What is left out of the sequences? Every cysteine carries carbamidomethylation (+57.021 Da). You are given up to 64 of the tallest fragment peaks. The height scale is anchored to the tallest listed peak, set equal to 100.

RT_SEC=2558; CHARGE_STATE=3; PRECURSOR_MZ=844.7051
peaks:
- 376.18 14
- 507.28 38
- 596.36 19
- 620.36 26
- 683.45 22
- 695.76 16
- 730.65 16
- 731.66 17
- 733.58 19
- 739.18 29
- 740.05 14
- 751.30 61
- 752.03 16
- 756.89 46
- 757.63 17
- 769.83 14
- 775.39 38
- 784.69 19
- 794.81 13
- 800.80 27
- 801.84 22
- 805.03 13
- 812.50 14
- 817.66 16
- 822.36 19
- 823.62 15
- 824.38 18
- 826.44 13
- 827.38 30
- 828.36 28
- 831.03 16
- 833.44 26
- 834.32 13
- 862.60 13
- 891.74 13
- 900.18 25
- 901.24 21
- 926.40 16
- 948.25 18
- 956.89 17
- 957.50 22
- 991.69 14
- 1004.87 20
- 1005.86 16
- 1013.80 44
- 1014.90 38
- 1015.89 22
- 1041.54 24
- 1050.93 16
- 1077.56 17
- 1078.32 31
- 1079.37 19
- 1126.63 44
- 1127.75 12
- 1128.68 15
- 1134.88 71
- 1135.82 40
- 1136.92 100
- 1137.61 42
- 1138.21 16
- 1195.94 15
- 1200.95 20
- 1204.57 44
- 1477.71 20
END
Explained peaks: 507.28 = y4+, 620.36 = y5+, 733.58 = y6+, 862.60 = y7+, 991.69 = y8+, 900.18 = y15++, 1050.93 = y18++, 1136.92 = y20++, 376.18 = b3+, 833.44 = b8+, 956.89 = b17++, 1013.80 = b18++, 1077.56 = b19++, 1134.88 = b20++, 756.89 = b20+++, 834.32 = b8+ M+1
Proposed sequence: LM(+15.99)DGATEVKCSEFGEELIKNMD (secure)
PTMs: oxidation on M2
Elemental formula: C105H170N26O40S3
Precursor mass error: -11.6 ppm
Matched intensity: 32%
Backbone bonds with an ion: 12 of 21
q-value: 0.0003
Protein match: Isocitrate dehydrogenase [NADP] (icd, P39126)
Species: Bacillus subtilis
Residues whose order the peaks leave open: L1-M2, A5-E7, K9-G14, M21-D22

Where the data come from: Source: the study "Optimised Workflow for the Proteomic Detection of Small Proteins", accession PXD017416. Material from Bacillus subtilis subsp. subtilis str. 168 was analysed. Sample details: strain: 168 trp+; material: cells (intracellular proteins); extract: Arg-C digest; method: LTQ Orbitrap Elite, CID. Which fragmentation method? CID. Low-resolution MS/MS; allow 0.5 m/z on fragment masses.